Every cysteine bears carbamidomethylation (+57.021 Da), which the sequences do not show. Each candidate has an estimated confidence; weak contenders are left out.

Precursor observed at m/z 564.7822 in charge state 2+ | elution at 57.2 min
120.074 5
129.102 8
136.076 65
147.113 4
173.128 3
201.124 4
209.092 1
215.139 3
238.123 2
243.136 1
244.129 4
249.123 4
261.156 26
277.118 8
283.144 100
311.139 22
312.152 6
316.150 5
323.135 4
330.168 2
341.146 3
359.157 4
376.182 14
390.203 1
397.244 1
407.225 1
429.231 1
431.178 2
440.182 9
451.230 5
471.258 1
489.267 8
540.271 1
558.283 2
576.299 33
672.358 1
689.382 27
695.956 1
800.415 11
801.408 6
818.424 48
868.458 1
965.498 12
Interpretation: YFELSLDNK, probability 99%
Elemental formula: C52H77N11O17
Monoisotopic mass: 1127.5499 Da
Precursor mass error: -0.0 ppm
Cleavages seen: 8 of 8
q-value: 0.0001
From protein: Inner membrane complex sub-compartment protein 3 (PF3D7_1460600, Q8IKM6)
Location: 70-78
Organism: Plasmodium falciparum
Measured neutral mass: 1127.550 Da
Order not shown by the fragments: none
Annotated peaks:
- y1, 147.11
- y2, 261.16
- y3, 376.18
- y4, 489.27
- y5, 576.30
- y6, 689.38
- y7, 818.42
- y8, 965.50
- b2, 311.14
- b3, 440.18
- y1-H2O, 129.10
- y2-NH3, 244.13
- y3-NH3, 359.16
- y4-H2O, 471.26
- y5-H2O, 558.28
- y6-NH3, 672.36
- y7-H2O, 800.42
- a2, 283.14
- internal LS-CO, 173.13
- internal LS, 201.12
- internal EL-CO, 215.14
- internal EL, 243.14
- internal FE-CO, 249.12
- internal FE, 277.12
- internal SLD, 316.15
- internal ELS, 330.17
- internal FEL, 390.20
- internal LSLD, 429.23
- immonium Y, 136.08

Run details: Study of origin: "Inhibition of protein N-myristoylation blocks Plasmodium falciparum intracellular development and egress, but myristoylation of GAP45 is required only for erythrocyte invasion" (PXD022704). The biological source of the sample is Plasmodium falciparum 3D7. Recorded for this sample: strain: 3D7; material: schizont-stage parasites (saponin-lysed infected erythrocytes); treatment: vehicle (DMSO); time: 11 hours labelling, 34 to 45 hours post-invasion; medium: RPMI 1640 with Albumax II; extract: YnMyr-labelled proteins, neutravidin enriched. enzyme=trypsin. Note that the instrument was Q Exactive.